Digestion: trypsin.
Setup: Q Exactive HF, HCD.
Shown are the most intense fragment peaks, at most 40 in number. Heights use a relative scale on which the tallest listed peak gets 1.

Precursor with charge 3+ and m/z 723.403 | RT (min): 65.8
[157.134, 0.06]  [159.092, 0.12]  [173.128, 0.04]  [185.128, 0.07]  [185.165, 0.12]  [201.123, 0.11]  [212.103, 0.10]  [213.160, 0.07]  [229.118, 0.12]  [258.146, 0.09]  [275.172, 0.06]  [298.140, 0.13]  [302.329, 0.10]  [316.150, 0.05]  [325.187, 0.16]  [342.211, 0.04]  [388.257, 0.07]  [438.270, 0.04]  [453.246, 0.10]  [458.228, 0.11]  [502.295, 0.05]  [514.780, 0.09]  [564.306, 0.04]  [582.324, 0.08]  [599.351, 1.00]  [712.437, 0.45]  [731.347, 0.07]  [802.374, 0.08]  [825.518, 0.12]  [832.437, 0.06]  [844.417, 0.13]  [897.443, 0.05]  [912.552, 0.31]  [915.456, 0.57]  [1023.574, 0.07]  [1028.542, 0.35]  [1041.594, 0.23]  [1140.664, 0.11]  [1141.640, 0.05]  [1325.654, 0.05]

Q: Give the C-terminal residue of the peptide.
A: Lysine [K].

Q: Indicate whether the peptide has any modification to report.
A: No, there is none to report.

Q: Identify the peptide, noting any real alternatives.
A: WDKETALAIVESILPNLQK - confident, 99%

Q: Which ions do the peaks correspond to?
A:
157.134: internal AL-CO
159.092: imm. W
173.128: internal SI-CO
185.128: internal AL
185.165: internal IV-CO
201.123: internal SI
212.103: internal PN
213.160: internal IV
229.118: internal VE
258.146: y2-NH3
275.172: y2
298.140: internal VES-H2O
316.150: internal VES
325.187: internal LPN
388.257: y3
438.270: internal ILPN
453.246: internal PNLQ
458.228: b8(2+)
502.295: y4
514.780: b9(2+)
564.306: b10(2+)
582.324: y5-NH3
599.351: y5
712.437: y6
825.518: y7
844.417: b7
897.443: b8-H2O
912.552: y8
915.456: b8
1023.574: y9-H2O
1028.542: b9
1041.594: y9
1140.664: y10